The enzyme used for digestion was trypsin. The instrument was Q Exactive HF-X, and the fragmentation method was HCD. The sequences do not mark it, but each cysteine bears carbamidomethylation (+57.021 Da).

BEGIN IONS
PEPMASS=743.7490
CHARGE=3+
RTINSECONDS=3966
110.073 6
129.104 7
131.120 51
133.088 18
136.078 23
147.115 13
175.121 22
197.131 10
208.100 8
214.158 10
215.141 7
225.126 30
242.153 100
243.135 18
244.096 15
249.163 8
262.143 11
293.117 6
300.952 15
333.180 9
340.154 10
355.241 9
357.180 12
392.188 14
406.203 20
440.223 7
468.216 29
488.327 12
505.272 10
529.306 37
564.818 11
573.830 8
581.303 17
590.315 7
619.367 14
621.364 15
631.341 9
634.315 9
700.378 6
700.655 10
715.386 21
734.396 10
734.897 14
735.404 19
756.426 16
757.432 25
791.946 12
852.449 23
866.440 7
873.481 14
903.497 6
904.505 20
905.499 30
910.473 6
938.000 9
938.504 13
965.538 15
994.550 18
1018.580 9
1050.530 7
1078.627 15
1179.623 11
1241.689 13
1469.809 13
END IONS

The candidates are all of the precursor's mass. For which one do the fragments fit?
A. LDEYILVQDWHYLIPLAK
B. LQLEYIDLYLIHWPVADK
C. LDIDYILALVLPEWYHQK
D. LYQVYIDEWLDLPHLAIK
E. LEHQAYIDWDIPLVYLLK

B
Matched b and y ions by option: 2 for A, 14 for B, 1 for C, 1 for D and 2 for E.

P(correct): 0.99
Peaks accounted for: 110.073 H immonium, 129.104 y1-H2O, 136.078 Y immonium, 147.115 y1, 214.158 a2, 225.126 b2-NH3, 242.153 b2, 262.143 y2, 333.180 y3, 355.241 b3, 392.188 YID internal, 406.203 LEY internal, 505.272 YIDL internal, 529.306 y5, 715.386 y6, 735.404 y12++, 791.946 y13++, 852.449 y7, 873.481 y14++, 938.000 y15++, 938.504 y15++ 13C, 965.538 y8, 994.550 y16++, 1078.627 y9, 1241.689 y10, 1469.809 y12